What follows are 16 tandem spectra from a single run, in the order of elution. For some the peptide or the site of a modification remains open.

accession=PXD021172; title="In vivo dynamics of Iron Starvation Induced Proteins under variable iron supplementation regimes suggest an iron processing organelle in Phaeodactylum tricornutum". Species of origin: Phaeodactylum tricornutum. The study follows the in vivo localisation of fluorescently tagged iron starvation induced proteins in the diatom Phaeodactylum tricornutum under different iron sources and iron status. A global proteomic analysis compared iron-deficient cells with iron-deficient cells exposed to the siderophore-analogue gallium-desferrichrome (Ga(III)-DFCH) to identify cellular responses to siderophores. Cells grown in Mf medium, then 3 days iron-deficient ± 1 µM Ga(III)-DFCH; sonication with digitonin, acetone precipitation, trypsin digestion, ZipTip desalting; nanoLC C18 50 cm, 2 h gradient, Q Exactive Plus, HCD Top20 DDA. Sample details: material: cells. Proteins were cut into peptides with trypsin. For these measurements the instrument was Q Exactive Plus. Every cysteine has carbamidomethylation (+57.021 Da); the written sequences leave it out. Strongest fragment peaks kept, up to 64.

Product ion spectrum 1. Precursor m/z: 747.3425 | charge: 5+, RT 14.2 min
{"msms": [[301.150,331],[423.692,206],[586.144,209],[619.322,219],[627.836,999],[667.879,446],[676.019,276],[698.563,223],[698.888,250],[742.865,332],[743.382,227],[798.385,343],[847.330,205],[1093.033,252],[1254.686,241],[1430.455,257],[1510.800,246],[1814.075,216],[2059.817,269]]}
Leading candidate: SNVAVSREESDGNTSGNSNSQQDDPSLAHHHSIQK (toss-up, 60%)
Annotated peaks: 301.150: b3+, 619.322: y11-NH3++, 627.836: y11++, 742.865: y13++, 798.385: y14-NH3++, 1254.686: y11+

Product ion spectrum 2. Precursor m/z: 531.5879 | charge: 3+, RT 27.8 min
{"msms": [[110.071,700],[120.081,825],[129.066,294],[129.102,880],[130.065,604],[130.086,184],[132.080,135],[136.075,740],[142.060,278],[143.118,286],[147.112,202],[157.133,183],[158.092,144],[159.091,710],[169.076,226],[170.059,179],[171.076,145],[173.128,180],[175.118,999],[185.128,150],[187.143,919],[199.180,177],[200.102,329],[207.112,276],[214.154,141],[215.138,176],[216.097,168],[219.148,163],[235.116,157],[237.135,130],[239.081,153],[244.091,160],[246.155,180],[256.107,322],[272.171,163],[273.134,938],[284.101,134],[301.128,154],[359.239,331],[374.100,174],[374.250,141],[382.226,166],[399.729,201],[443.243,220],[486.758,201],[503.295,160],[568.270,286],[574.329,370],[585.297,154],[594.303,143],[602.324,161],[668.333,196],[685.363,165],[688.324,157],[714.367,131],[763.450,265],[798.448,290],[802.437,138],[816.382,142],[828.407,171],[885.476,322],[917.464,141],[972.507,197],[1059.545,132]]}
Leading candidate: TLQDM(+15.99)ADEVAEAKR (very likely, 90%)
Annotated peaks: 158.092: y1-NH3+, 175.118: y1+, 187.143: a2+, 215.138: b2+, 374.250: y3+, 503.295: y4+, 568.270: y10++, 574.329: y5+, 802.437: y7+, 917.464: y8+

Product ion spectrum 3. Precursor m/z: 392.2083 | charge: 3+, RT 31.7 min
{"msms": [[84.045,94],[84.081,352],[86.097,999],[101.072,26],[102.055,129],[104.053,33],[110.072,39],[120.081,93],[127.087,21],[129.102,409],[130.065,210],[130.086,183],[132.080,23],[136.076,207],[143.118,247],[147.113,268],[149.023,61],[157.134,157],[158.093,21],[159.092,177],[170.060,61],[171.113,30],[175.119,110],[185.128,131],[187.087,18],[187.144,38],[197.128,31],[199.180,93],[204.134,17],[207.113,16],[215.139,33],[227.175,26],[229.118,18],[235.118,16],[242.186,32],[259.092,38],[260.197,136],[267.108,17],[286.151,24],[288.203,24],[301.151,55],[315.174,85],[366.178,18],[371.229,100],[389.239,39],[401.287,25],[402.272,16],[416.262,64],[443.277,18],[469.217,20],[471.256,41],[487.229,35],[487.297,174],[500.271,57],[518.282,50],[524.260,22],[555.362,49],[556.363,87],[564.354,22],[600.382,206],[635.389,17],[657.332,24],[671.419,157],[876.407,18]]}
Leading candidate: GLKGDWEELK (near certain, 99%)
Annotated peaks: 84.045: immonium E-H2O, 84.081: immonium K-NH3, 86.097: immonium L/I, 102.055: immonium E, 129.102: y1-H2O+, 130.086: y1-NH3+, 143.118: a2+, 147.113: y1+, 159.092: immonium W, 171.113: b2+, 242.186: y2-H2O+, 260.197: y2+, 301.151: internal-KGD, 371.229: y3-H2O+, 389.239: y3+, 471.256: b5+, 487.229: internal-KGDW, 500.271: y4-H2O+, 518.282: y4+, 657.332: b6+, 876.407: y7+
Looks chimeric with: IAIALQR, charge 2, m/z 392.76; its peaks: 175.119: y1+, 185.128: b2+, 416.262: y3+, 487.297: y4+, 600.382: y5+, 671.419: y6+

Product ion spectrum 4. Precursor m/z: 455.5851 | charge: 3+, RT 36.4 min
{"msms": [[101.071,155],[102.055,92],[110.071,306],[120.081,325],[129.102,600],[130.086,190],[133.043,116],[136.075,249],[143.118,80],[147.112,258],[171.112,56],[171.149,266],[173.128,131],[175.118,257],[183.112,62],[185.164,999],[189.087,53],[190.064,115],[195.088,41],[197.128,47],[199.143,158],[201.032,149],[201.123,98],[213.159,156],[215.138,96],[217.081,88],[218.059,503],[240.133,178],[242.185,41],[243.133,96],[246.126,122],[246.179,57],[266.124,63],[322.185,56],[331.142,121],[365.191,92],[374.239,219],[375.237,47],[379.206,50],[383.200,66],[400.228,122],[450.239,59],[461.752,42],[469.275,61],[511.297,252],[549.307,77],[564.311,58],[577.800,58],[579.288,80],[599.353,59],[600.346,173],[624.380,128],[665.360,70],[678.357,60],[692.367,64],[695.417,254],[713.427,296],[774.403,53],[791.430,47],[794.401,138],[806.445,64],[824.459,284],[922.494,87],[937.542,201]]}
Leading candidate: ISEIKETEIFR (very likely, 90%)
Annotated peaks: 102.055: immonium E, 120.081: immonium F, 173.128: a2+, 175.118: y1+, 183.112: b2-H2O+, 201.123: b2+, 322.185: y2+, 461.752: y7++, 564.311: y4+, 665.360: y5+, 794.401: y6+, 922.494: y7+

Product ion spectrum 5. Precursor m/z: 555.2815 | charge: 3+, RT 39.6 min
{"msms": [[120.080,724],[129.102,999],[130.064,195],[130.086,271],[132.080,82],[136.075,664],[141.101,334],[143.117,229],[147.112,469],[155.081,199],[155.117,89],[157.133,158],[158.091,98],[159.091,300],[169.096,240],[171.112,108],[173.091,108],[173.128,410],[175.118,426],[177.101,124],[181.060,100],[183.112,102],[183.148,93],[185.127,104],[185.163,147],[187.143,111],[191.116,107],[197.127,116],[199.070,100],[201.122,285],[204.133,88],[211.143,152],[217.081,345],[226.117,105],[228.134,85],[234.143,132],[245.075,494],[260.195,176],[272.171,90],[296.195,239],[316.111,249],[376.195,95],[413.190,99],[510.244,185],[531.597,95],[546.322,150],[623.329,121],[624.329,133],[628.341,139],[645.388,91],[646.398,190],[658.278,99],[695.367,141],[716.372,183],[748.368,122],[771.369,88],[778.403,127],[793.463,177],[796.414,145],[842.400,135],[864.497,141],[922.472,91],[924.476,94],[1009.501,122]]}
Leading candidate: APGFAHLQALNYM(+15.99)SK (near certain, 99%)
Annotated peaks: 120.080: immonium F, 129.102: y1-H2O+, 130.086: y1-NH3+, 136.075: immonium Y, 141.101: a2+, 147.112: y1+, 169.096: b2+, 226.117: b3+, 234.143: y2+, 413.190: y7-NH3++, 510.244: internal-PGFAH, 531.597: y14+++, 623.329: internal-PGFAHL, 658.278: y5+, 716.372: y13-CH4SO++, 748.368: y13++, 771.369: y6+, 778.403: y7-CH4SO+, 842.400: y7+

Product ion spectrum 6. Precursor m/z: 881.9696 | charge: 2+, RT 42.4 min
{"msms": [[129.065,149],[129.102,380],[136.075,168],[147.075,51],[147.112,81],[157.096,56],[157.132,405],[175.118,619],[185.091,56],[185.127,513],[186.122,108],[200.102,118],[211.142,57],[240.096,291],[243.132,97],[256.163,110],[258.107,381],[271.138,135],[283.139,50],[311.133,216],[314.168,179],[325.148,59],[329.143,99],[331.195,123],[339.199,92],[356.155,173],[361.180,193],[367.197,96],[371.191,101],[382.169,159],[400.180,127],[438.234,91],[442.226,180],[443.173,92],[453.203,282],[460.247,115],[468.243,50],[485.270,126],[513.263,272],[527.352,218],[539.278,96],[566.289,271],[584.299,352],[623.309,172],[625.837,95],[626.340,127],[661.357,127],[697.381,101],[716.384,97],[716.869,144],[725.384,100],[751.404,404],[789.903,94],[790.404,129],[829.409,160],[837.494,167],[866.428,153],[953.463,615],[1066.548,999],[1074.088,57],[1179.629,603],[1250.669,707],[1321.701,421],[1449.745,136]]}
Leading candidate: ALEQAAILSDKYVADR (near certain, 99%)
Annotated peaks: 136.075: immonium Y, 157.132: a2+, 175.118: y1+, 185.127: b2+, 200.102: internal-QA, 240.096: internal-EQ-H2O, 243.132: internal-LE, 256.163: internal-AAI, 258.107: internal-EQ, 271.138: internal-QAA, 311.133: internal-EQA-H2O, 314.168: b3+, 329.143: internal-EQA, 361.180: y3+, 371.191: internal-LEQ, 400.180: internal-EQAA, 442.226: b4+, 460.247: y4+, 485.270: a5+, 513.263: b5+, 566.289: b6-H2O+, 584.299: b6+, 623.309: y5+, 625.837: y11++, 626.340: y11++ 13C, 661.357: y12++, 697.381: b7+, 716.384: y13-H2O++, 716.869: y13-NH3++, 725.384: y13++, 751.404: y6+, 789.903: y14++, 790.404: y14++ 13C, 866.428: y7+, 953.463: y8+, 1066.548: y9+, 1179.629: y10+, 1250.669: y11+, 1321.701: y12+, 1449.745: y13+

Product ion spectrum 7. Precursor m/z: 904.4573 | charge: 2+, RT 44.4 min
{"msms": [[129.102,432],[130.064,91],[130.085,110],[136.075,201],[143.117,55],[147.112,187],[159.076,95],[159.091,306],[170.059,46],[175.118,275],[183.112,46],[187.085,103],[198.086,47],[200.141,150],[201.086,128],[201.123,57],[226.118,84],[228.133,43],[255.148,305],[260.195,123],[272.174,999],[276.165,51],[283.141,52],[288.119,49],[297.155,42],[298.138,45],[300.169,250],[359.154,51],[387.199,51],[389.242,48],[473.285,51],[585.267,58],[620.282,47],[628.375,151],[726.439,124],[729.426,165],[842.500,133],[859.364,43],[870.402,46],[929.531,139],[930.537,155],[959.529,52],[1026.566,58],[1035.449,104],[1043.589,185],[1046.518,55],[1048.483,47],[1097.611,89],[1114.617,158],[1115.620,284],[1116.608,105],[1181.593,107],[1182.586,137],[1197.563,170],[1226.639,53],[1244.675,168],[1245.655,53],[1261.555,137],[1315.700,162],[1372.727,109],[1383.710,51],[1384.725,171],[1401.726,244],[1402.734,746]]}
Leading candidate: KFDTNQDGEISLAELK (very likely, 90%)
Annotated peaks: 129.102: y1-H2O+, 130.085: y1-NH3+, 147.112: y1+, 260.195: y2+, 276.165: b2+, 389.242: y3+, 959.529: y9+, 1035.449: b9+

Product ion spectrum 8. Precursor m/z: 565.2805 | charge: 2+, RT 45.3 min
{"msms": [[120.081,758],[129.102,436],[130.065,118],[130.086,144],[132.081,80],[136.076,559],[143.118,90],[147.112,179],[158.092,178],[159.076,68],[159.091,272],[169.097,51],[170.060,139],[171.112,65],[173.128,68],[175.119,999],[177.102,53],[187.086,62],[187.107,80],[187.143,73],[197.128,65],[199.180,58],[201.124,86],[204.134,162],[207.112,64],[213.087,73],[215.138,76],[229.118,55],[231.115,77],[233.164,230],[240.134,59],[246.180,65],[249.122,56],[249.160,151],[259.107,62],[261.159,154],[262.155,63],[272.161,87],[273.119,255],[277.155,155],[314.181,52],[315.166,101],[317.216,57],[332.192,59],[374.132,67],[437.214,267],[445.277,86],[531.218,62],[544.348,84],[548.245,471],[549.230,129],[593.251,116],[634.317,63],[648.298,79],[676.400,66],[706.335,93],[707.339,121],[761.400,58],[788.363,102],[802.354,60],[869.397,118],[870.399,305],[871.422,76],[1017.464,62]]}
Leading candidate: LFYLSDESR (near certain, 99%)
Annotated peaks: 120.081: immonium F, 136.076: immonium Y, 158.092: y1-NH3+, 175.119: y1+, 233.164: a2+, 261.159: b2+, 593.251: y5+, 706.335: y6+, 869.397: y7+

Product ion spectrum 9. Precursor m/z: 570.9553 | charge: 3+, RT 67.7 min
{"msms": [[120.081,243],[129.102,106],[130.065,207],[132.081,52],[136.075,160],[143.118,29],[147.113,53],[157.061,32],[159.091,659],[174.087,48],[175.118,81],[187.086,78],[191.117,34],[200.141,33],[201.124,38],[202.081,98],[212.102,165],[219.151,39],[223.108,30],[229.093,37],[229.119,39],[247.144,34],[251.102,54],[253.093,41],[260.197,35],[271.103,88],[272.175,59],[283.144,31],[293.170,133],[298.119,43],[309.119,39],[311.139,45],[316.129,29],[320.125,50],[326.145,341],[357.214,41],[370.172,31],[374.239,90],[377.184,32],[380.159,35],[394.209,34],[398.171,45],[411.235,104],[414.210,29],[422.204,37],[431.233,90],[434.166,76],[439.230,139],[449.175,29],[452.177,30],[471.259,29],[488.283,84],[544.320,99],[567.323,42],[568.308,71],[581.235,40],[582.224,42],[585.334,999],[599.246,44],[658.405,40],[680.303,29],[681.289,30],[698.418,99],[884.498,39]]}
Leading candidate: NSSYFVEWIPNNLK (near certain, 99%)
Annotated peaks: 120.081: immonium F, 129.102: y1-H2O+, 136.075: immonium Y, 147.113: y1+, 159.091: immonium W, 174.087: a2+, 201.124: internal-VE-CO, 202.081: b2+, 212.102: internal-PN, 219.151: internal-FV-CO, 223.108: internal-SY-CO, 229.093: internal-NN, 229.119: internal-VE, 247.144: internal-FV, 251.102: internal-SY, 260.197: y2+, 271.103: b3-H2O+, 283.144: internal-YF-CO, 293.170: y5++, 298.119: internal-EW-H2O, 311.139: internal-YF, 316.129: internal-EW, 326.145: internal-PNN, 357.214: y3-NH3+, 374.239: y3+, 380.159: internal-SYF-H2O, 398.171: internal-SYF, 434.166: b4-H2O+, 439.230: internal-IPNN, 452.177: b4+, 471.259: y4-NH3+, 488.283: y4+, 568.308: y5-NH3+, 581.235: b5-H2O+, 582.224: b5-NH3+, 585.334: y5+, 599.246: b5+, 680.303: b6-H2O+, 681.289: b6-NH3+, 698.418: y6+, 884.498: y7+

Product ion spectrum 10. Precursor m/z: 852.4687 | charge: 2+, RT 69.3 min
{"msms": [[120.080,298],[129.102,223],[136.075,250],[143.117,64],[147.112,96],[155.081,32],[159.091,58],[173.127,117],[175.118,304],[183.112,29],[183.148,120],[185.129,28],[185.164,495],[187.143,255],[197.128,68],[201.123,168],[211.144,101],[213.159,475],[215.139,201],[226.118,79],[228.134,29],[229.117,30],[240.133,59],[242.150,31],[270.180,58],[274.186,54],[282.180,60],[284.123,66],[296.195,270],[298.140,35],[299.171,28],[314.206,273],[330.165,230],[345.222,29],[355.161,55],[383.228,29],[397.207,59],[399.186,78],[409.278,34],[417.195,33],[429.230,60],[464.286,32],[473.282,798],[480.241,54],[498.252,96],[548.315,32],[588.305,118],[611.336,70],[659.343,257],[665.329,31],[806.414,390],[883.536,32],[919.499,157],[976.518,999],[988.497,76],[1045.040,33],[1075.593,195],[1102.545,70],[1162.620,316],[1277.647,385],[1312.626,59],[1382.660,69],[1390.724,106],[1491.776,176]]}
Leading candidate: LVTLDSVGLFADGAAVR (near certain, 99%)
Annotated peaks: 120.080: immonium F, 173.127: internal-VT-CO, 175.118: y1+, 183.112: internal-VT-H2O, 185.164: a2+, 187.143: internal-TL-CO, 197.128: internal-TL-H2O, 201.123: internal-VT, 213.159: b2+, 215.139: internal-TL, 229.117: internal-LD, 242.150: internal-AAV, 270.180: internal-VGL, 274.186: y2+, 296.195: b3-H2O+, 299.171: internal-GAAV, 314.206: b3+, 330.165: internal-TLD, 345.222: y3+, 409.278: b4-H2O+, 417.195: internal-TLDS, 429.230: internal-VTLD, 473.282: y5+, 588.305: y6+, 611.336: b6-H2O+, 659.343: y7+, 806.414: y8+, 919.499: y9+, 976.518: y10+, 1075.593: y11+, 1162.620: y12+, 1277.647: y13+, 1390.724: y14+, 1491.776: y15+

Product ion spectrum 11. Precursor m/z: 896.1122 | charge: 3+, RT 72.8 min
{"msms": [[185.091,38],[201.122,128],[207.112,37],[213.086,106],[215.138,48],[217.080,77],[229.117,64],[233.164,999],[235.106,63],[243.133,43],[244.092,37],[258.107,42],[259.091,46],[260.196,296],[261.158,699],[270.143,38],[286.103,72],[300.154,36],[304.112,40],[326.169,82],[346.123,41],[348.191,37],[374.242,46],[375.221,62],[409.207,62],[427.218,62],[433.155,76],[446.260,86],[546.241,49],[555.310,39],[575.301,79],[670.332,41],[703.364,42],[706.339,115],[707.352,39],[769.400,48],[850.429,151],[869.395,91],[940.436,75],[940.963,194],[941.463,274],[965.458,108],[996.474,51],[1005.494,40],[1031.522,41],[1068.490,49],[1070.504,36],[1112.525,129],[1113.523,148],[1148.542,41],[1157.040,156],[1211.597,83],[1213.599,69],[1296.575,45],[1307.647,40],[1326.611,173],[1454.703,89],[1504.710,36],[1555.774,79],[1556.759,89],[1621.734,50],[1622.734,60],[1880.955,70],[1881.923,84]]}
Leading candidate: LFISSEEPDLTKDVFDFQEADIK (near certain, 99%)
Annotated peaks: 185.091: internal-PD-CO, 201.122: internal-IS, 213.086: internal-PD, 215.138: internal-LT, 217.080: internal-SE, 229.117: internal-DL, 233.164: a2+, 258.107: internal-QE, 259.091: internal-EE, 260.196: y2+, 261.158: b2+, 286.103: internal-SSE-H2O, 300.154: internal-ADI, 304.112: internal-SSE, 326.169: internal-PDL, 346.123: internal-SEE, 348.191: internal-FIS, 374.242: b3+, 375.221: y3+, 427.218: internal-PDLT, 433.155: internal-SSEE, 446.260: y4+, 555.310: internal-PDLTK, 575.301: y5+, 703.364: y6+, 850.429: y7+, 940.963: y16++, 941.463: y16++ 13C, 965.458: y8+, 996.474: y17-H2O++, 1005.494: y17++, 1112.525: y9+, 1113.523: y19++, 1148.542: y20-NH3++, 1157.040: y20++, 1211.597: y10+, 1213.599: y21++, 1326.611: y11+, 1454.703: y12+, 1555.774: y13+, 1556.759: b14-H2O+, 1880.955: y16+

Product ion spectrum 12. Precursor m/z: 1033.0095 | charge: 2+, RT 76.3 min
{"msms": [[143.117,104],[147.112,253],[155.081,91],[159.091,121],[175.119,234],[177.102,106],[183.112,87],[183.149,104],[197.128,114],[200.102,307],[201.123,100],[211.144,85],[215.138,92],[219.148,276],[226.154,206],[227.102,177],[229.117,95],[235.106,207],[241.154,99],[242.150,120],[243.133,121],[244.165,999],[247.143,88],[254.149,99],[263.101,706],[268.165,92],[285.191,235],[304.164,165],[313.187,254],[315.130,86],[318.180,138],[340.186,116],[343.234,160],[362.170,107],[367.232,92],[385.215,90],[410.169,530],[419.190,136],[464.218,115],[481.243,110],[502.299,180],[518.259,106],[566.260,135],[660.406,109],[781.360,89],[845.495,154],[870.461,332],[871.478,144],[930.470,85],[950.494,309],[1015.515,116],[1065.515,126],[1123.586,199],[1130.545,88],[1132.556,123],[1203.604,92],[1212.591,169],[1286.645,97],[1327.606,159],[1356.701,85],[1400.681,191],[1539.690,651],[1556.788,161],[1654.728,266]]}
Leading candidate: SLAGELYQAFDPELVQER (very likely, 90%)
Annotated peaks: 175.119: y1+, 183.112: b2-H2O+, 201.123: b2+, 244.165: a3+, 254.149: b3-H2O+, 304.164: y2+, 870.461: y7+, 1132.556: y9+, 1203.604: y10+

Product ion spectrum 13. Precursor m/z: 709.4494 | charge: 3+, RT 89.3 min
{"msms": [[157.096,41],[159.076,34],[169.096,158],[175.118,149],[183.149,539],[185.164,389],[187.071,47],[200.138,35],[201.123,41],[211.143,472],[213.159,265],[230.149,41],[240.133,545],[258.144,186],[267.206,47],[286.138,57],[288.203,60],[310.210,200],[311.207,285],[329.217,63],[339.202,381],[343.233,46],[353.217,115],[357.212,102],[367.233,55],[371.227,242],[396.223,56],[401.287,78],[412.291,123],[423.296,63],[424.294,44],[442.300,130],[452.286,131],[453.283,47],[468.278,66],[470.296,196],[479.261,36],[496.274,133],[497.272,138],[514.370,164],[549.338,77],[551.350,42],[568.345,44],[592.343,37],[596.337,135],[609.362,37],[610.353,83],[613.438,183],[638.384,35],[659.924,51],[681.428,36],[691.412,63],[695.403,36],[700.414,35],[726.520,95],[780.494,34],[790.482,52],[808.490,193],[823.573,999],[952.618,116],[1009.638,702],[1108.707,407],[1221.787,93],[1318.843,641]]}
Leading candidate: IVTGVPAAVPIVGEPLVLILR (near certain, 99%)
Annotated peaks: 157.096: internal-GV, 159.076: internal-TG, 169.096: internal-PA, 175.118: y1+, 183.149: internal-PI-CO, 185.164: a2+, 187.071: internal-GE, 201.123: internal-VT, 211.143: internal-PI, 213.159: b2+, 240.133: internal-PAA, 258.144: internal-VTG, 286.138: internal-VGE, 288.203: y2+, 310.210: internal-VPI, 339.202: internal-VPAA, 343.233: a4+, 353.217: b4-H2O+, 357.212: internal-VTGV, 367.233: internal-PIVG, 371.227: b4+, 401.287: y3+, 412.291: y7++, 423.296: internal-PLVL, 442.300: a5+, 452.286: b5-H2O+, 470.296: b5+, 496.274: internal-PIVGE, 514.370: y4+, 549.338: b6-H2O+, 613.438: y5+, 638.384: b7+, 659.924: y12++, 691.412: b8-H2O+, 726.520: y6+, 780.494: y15++, 790.482: b9-H2O+, 808.490: b9+, 823.573: y7+, 952.618: y8+, 1009.638: y9+, 1108.707: y10+, 1221.787: y11+, 1318.843: y12+

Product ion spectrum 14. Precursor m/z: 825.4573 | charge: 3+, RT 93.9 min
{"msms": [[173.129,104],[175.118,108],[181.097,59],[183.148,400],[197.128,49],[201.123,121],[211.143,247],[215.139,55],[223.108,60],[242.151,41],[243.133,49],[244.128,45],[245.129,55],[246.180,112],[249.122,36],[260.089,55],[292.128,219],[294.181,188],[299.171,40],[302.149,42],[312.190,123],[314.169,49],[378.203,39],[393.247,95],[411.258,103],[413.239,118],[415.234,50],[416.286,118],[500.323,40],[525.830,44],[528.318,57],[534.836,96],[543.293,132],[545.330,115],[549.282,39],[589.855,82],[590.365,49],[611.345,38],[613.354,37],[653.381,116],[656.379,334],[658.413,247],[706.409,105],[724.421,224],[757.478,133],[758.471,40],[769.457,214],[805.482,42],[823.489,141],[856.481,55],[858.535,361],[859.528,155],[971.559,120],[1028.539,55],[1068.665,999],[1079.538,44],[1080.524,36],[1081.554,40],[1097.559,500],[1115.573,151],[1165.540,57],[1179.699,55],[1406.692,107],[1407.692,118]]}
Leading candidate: LPFGLQLSDGSYQPLTVLEAVVK (near certain, 99%)
Annotated peaks: 173.129: y3++, 183.148: a2+, 197.128: internal-LT-H2O, 201.123: internal-LS, 211.143: b2+, 215.139: internal-LT, 242.151: internal-LQ, 243.133: internal-LE, 245.129: internal-PF, 246.180: y2+, 260.089: internal-SDG, 292.128: internal-YQ, 294.181: internal-PLT-H2O, 299.171: internal-GLQ, 302.149: internal-PFG, 312.190: internal-PLT, 314.169: internal-LEA, 411.258: internal-PLTV, 413.239: internal-VLEA, 415.234: b4+, 416.286: y4+, 500.323: a5+, 525.830: y10-H2O++, 528.318: b5+, 534.836: y10++, 543.293: internal-PFGLQ, 545.330: y5+, 589.855: y11-H2O++, 656.379: b6+, 658.413: y6+, 757.478: y7+, 769.457: b7+, 856.481: b8+, 858.535: y8+, 1028.539: b10+, 1068.665: y10+, 1097.559: b11-H2O+, 1115.573: b11+, 1179.699: y11-NH3+, 1406.692: b13+, 1407.692: b13+ 13C

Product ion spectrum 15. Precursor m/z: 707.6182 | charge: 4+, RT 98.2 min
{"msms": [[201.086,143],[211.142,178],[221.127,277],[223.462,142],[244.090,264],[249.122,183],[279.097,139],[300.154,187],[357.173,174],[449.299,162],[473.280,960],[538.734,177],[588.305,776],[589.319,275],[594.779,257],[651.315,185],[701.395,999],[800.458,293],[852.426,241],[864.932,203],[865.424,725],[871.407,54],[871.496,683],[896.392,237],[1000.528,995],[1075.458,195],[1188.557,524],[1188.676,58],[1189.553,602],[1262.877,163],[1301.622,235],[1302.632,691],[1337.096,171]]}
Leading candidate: YDLDRPDEALLLENAVEAVLDQGLR (very likely, 90%)
Annotated peaks: 201.086: internal-EA, 244.090: internal-EN, 279.097: b2+, 300.154: internal-AVE, 357.173: internal-LEN, 473.280: y4+, 588.305: y5+, 594.779: b10++, 651.315: b11++, 701.395: y6+, 800.458: y7+, 864.932: b15++, 871.496: y8+, 1000.528: y9+, 1075.458: b9+, 1188.557: b10+, 1189.553: b10+ 13C, 1301.622: b11+

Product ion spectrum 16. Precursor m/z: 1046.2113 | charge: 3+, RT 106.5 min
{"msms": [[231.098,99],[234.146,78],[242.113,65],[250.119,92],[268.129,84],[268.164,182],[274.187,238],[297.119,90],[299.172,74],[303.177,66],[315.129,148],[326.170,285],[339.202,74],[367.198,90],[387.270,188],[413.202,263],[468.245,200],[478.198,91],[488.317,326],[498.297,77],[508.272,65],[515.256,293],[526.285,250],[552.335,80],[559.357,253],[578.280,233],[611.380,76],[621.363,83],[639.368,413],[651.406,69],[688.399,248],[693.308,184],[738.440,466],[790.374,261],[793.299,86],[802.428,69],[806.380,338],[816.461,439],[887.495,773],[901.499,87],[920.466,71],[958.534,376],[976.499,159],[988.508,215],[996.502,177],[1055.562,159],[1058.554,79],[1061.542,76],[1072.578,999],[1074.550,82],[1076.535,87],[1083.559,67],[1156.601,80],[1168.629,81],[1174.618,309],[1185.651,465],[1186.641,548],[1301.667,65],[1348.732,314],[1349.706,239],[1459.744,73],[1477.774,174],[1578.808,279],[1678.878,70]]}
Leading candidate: SPLDLLVYCLPTSVTEYLNAAQEATLVR (near certain, 99%)
Annotated peaks: 231.098: internal-TE, 274.187: y2+, 299.172: internal-LNA, 326.170: internal-PLD, 387.270: y3+, 413.202: b4+, 488.317: y4+, 508.272: b5-H2O+, 526.285: b5+, 552.335: internal-PLDLL, 559.357: y5+, 611.380: a6+, 621.363: b6-H2O+, 639.368: b6+, 651.406: internal-PLDLLV, 688.399: y6+, 738.440: b7+, 816.461: y7+, 887.495: y8+, 901.499: b8+, 958.534: y9+, 1055.562: y10-NH3+, 1061.542: b9+, 1072.578: y10+, 1156.601: b10-H2O+, 1168.629: y11-NH3+, 1174.618: b10+, 1185.651: y11+, 1348.732: y12+, 1459.744: b13+, 1477.774: y13+, 1578.808: y14+